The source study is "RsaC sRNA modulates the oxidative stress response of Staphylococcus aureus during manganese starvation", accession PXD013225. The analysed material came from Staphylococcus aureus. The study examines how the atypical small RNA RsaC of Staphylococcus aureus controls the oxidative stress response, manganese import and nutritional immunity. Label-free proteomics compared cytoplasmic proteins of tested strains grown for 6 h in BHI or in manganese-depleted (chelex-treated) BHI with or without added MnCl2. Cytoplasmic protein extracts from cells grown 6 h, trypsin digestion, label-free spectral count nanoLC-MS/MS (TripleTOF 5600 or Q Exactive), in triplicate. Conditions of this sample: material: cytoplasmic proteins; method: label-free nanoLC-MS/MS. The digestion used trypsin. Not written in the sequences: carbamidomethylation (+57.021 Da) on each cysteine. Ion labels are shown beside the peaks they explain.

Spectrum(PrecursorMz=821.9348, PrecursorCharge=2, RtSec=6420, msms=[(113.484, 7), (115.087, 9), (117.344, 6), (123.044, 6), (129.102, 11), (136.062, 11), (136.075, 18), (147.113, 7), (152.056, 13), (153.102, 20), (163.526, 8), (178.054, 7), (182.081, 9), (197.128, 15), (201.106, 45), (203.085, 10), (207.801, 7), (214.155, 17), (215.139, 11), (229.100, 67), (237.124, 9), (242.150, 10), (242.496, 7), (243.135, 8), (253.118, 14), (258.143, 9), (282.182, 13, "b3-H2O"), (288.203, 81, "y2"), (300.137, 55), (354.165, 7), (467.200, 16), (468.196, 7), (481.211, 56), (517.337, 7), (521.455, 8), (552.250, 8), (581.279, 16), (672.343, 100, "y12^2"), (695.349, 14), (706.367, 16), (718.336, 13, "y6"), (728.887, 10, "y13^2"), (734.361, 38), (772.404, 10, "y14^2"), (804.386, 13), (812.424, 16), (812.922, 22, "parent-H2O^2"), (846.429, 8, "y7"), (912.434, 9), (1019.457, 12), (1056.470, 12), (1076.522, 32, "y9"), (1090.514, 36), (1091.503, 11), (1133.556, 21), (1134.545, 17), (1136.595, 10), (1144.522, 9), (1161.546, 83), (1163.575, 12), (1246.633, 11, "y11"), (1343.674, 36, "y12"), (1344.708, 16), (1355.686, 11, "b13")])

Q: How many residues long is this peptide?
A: The peptide has 15 residues.

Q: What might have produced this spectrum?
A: VSLPGITEKDAEDIR, 0.99